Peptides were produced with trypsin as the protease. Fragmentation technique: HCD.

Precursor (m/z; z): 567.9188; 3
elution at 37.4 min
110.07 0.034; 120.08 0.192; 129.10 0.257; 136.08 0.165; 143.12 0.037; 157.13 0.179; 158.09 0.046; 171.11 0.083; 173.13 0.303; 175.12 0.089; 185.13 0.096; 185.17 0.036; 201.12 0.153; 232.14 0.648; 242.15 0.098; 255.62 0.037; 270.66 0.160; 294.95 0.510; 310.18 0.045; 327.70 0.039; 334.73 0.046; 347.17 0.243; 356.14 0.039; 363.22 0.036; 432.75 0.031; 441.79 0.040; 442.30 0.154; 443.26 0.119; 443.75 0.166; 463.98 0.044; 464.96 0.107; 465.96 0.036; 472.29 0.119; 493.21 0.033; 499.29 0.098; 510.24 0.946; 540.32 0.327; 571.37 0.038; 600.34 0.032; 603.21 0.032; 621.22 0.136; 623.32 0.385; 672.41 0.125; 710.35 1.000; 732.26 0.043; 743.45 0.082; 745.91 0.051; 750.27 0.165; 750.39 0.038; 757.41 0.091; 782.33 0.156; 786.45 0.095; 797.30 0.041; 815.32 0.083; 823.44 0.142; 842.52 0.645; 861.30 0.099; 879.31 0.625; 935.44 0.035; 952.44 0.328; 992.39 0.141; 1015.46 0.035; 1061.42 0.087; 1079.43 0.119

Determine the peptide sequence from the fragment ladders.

At charge 3+, a precursor m/z of 567.9188 gives a neutral mass of 1700.735 Da.

y-ion series, C-terminus onward, starting at 19.018 (water plus a proton):
y1 175.12: +156.10 = R
y2 232.14: +57.02 = G
y3 347.17: +115.03 = D
y4 510.24: +163.07 = Y
y5 623.32: +113.08 = L/I
y6 710.35: +87.03 = S
y7 823.44: +113.09 = L/I
From the last y ion to the whole peptide (MH+): 878.30 = a gap (residues unknown)

Here is the b series, read from the N-terminus and starting from a proton (1.007):
b(n) 621.22: +620.21 = a gap (residues unknown)
b(n) 750.27: +129.05 = E
b(n) 879.31: +129.04 = E
b(n) 992.39: +113.08 = L/I
b(n) 1079.43: +87.04 = S

That gives <gap 620.21>EELSLYDGR; these steps do not settle the rest. I and L are not distinguished.

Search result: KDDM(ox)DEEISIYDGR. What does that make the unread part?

The gap of 620.21 is KDDM(ox)D, calculated 620.211.
Its calculated mass is 1700.720 Da, and the precursor gives 1700.735.

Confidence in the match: near certain, 99%
Ion assignments: y6 (710.35), y4 (510.24), y2 (232.14), b7 (879.31), y5 (623.32), int IS-CO (173.13), y3 (347.17), immonium Y (136.08), b6 (750.27), int IS (201.12), y7 (823.44), b8 (992.39), b5 (621.22), b9 (1079.43), b7-H2O (861.30), y1 (175.12), b9-H2O (1061.42), y1-NH3 (158.09), b6-H2O (732.26), y4++ (255.62), y4-NH3 (493.21), b5-H2O (603.21)